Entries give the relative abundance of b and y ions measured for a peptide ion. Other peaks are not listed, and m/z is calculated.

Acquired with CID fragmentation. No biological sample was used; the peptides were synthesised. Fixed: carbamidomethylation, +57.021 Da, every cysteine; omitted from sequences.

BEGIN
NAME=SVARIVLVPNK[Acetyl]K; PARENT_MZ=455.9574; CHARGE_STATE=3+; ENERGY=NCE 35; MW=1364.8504
"147.113","2" [y1]
"159.113","2" [y2++]
"187.108","3" [b2]
"264.169","31" [b5++]
"313.703","13" [b6++]
"370.245","18" [b7++]
"370.737","8" [y6++]
"414.246","1" [b4]
"419.779","69" [b8++]
"420.271","36" [y7++]
"431.261","2" [y3]
"527.330","2" [b5]
"528.314","100" [y4]
"590.382","23" [y10++]
"626.398","6" [b6]
"627.382","9" [y5]
"739.482","22" [b7]
"740.466","12" [y6]
"838.551","12" [b8]
"839.535","5" [y7]
END

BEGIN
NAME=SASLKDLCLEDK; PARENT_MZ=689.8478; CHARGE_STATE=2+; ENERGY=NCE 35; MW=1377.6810
"246.108","7" [b3]
"262.140","17" [y2]
"358.203","3" [b7++]
"359.193","4" [b4]
"389.194","3" [y6++]
"391.182","9" [y3]
"438.218","2" [b8++]
"446.708","2" [y7++]
"487.287","5" [b5]
"494.760","1" [b9++]
"504.266","13" [y4]
"510.755","19" [y8++]
"559.282","5" [b10++]
"567.297","14" [y9++]
"602.314","23" [b6]
"610.813","66" [y10++]
"616.795","2" [b11++]
"646.332","15" [y11++]
"664.297","23" [y5]
"715.398","10" [b7]
"777.381","37" [y6]
"875.429","12" [b8]
"892.408","100" [y7]
"988.513","10" [b9]
"1020.503","49" [y8]
"1117.556","21" [b10]
"1133.587","10" [y9]
"1220.619","9" [y10]
"1232.583","21" [b11]
END

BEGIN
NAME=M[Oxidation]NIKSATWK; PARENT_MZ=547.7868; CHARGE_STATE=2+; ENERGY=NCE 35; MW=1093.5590
"262.086","31" [b2]
"333.192","31" [y2]
"375.170","81" [b3]
"417.248","12" [y7++]
"434.240","19" [y3]
"474.734","19" [b8++]
"503.265","6" [b4]
"505.277","19" [y4]
"590.297","6" [b5]
"592.309","81" [y5]
"720.404","100" [y6]
"762.381","19" [b7]
"833.488","44" [y7]
"947.531","12" [y8]
"948.461","31" [b8]
END

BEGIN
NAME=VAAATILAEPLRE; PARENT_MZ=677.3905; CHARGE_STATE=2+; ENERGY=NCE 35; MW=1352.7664
"242.150","2" [b3]
"304.162","6" [y2]
"313.187","3" [b4]
"414.235","3" [b5]
"417.246","1" [y3]
"470.777","1" [y8++]
"514.298","100" [y4]
"527.319","20" [b6]
"592.338","3" [y11++]
"603.864","69" [b12++]
"627.856","4" [y12++]
"640.403","28" [b7]
"643.341","71" [y5]
"711.440","24" [b8]
"714.378","68" [y6]
"827.462","68" [y7]
"840.483","42" [b9]
"937.535","1" [b10]
"940.546","15" [y8]
"1041.594","10" [y9]
"1050.619","5" [b11]
"1112.631","2" [y10]
"1183.668","3" [y11]
"1206.720","2" [b12]
END

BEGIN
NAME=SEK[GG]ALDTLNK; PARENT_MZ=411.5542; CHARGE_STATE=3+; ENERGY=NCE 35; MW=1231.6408
"147.113","1" [y1]
"217.082","15" [b2]
"230.114","4" [b3++]
"238.147","3" [y4++]
"261.156","6" [y2]
"265.632","8" [b4++]
"295.661","5" [y5++]
"322.174","35" [b5++]
"352.203","17" [y6++]
"374.240","12" [y3]
"379.688","16" [b6++]
"387.721","4" [y7++]
"430.211","6" [b7++]
"459.220","5" [b3]
"475.287","19" [y4]
"486.753","4" [b8++]
"508.790","100" [y8++]
"530.257","17" [b4]
"543.775","9" [b9++]
"573.312","7" [y9++]
"590.314","37" [y5]
"643.341","6" [b5]
"703.398","6" [y6]
"758.368","2" [b6]
END

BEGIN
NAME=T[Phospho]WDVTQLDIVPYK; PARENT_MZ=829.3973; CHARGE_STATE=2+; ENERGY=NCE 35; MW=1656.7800
"310.176","5" [y2]
"368.101","5" [b2]
"407.229","100" [y3]
"483.128","6" [b3]
"488.279","3" [y8++]
"506.297","42" [y4]
"538.803","1" [y9++]
"582.196","6" [b4]
"619.381","7" [y5]
"645.851","3" [y11++]
"683.244","3" [b5]
"734.408","36" [y6]
"738.890","3" [y12++]
"811.302","43" [b6]
"847.492","14" [y7]
"924.386","5" [b7]
"975.551","11" [y8]
"1039.413","3" [b8]
"1076.599","26" [y9]
"1152.497","7" [b9]
"1175.667","10" [y10]
"1251.566","29" [b10]
"1290.694","7" [y11]
"1511.682","3" [b12]
END

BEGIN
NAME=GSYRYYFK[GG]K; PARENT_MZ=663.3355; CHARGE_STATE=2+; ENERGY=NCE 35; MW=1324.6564
"314.148","3" [b5++]
"389.251","38" [y2]
"464.225","19" [b4]
"509.777","3" [y6++]
"536.319","28" [y3]
"590.283","37" [b8++]
"591.309","13" [y7++]
"627.289","16" [b5]
"634.825","70" [y8++]
"699.382","11" [y4]
"790.352","54" [b6]
"862.446","19" [y5]
"937.420","100" [b7]
"1018.547","2" [y6]
"1179.558","74" [b8]
"1181.610","3" [y7]
END

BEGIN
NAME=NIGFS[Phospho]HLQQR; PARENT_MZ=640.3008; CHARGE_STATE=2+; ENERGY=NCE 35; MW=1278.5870
"228.134","9" [b2]
"285.156","5" [b3]
"303.178","10" [y2]
"341.193","2" [y5++]
"368.644","1" [b6++]
"424.692","4" [y6++]
"431.236","20" [y3]
"432.224","6" [b4]
"498.227","4" [y7++]
"526.737","100" [y8++]
"544.320","10" [y4]
"553.245","3" [b9++]
"583.279","67" [y9++]
"599.223","10" [b5]
"681.379","12" [y5]
"736.281","3" [b6]
"848.377","11" [y6]
"849.365","9" [b7]
"977.424","5" [b8]
"995.446","3" [y7]
"1052.467","17" [y8]
"1105.483","3" [b9]
END

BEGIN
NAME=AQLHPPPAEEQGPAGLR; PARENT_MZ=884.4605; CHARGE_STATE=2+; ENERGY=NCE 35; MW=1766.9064
"313.187","1" [b3]
"416.262","1" [y4]
"450.246","22" [b4]
"547.299","3" [b5]
"562.788","3" [y11++]
"570.336","2" [y6]
"611.315","11" [y12++]
"659.841","46" [y13++]
"698.394","4" [y7]
"728.371","8" [y14++]
"784.913","3" [y15++]
"827.437","4" [y8]
"941.484","2" [b9]
"956.480","1" [y9]
"1070.526","1" [b10]
"1124.569","7" [y11]
"1221.622","15" [y12]
"1318.675","100" [y13]
"1352.659","1" [b13]
"1455.734","1" [y14]
END

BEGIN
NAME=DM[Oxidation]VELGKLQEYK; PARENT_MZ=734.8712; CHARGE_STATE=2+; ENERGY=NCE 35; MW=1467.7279
"263.070","24" [b2]
"310.176","47" [y2]
"362.138","18" [b3]
"439.219","6" [y3]
"491.181","24" [b4]
"554.306","12" [y9++]
"567.277","18" [y4]
"604.265","53" [b5]
"661.286","6" [b6]
"677.358","100" [y11++]
"680.361","29" [y5]
"808.456","18" [y6]
"865.478","100" [y7]
"902.465","12" [b8]
"978.562","71" [y8]
"1030.524","12" [b9]
"1107.604","47" [y9]
"1159.566","47" [b10]
"1206.673","18" [y10]
"1322.630","12" [b11]
END